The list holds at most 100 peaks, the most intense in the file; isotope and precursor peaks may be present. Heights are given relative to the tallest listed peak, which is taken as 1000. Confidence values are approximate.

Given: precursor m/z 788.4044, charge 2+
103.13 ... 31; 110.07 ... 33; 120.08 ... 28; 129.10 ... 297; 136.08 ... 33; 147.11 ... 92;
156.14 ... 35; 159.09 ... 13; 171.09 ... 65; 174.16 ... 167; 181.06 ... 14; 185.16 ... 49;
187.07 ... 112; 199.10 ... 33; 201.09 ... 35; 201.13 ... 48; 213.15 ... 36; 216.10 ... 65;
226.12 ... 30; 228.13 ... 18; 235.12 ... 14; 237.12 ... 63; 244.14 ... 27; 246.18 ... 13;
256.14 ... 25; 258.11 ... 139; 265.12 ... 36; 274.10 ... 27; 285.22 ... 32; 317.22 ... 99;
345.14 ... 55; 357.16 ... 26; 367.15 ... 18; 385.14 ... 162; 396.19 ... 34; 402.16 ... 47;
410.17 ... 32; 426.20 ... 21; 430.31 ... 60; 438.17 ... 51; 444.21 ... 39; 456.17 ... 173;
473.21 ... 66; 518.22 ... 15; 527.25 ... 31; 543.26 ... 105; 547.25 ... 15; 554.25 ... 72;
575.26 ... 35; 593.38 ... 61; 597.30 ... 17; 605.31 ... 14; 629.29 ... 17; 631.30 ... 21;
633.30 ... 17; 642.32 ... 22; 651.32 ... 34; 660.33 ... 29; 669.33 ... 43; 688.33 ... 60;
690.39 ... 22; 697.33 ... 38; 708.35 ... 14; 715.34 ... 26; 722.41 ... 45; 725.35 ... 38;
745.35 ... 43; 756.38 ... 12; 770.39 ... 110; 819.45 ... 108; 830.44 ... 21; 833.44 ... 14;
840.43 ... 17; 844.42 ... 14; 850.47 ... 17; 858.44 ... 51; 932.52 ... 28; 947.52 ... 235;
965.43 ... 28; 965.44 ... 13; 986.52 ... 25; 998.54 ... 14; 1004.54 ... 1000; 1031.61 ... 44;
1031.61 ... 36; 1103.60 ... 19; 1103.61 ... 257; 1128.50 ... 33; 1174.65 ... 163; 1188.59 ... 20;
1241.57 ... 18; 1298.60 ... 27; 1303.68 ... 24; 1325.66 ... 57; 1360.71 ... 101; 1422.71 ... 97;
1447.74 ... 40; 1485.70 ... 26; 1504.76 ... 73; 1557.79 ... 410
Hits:
1. QSGEAVGPQEYIGIK (very strong)
Calculated mass: 1574.7940 Da | Explained intensity: 51% | Backbone bonds with an ion: 12 of 14 | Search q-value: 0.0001 | Order taken from the database: E10-Y11, G13-I14
Assigned peaks: 129.10: y1-H2O, 136.08: Y immonium, 147.11: y1, 216.10: b2, 226.12: PQ internal, 274.10: SGE internal, 317.22: y3, 345.14: SGEA internal, 385.14: b4-NH3, 402.16: b4, 430.31: y4, 456.17: b5-NH3, 518.22: PQEY internal, 554.25: b6-H2O, 629.29: b7, 688.33: PQEYIG internal, 722.41: y6, 833.44: y7-NH3, 850.47: y7, 947.52: y8, 965.43: b10-H2O, 1004.54: y9, 1103.61: y10, 1128.50: b11-H2O, 1174.65: y11, 1241.57: b12-H2O, 1298.60: b13-H2O, 1303.68: y12, 1360.71: y13, 1447.74: y14

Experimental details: The peptides result from digestion with trypsin.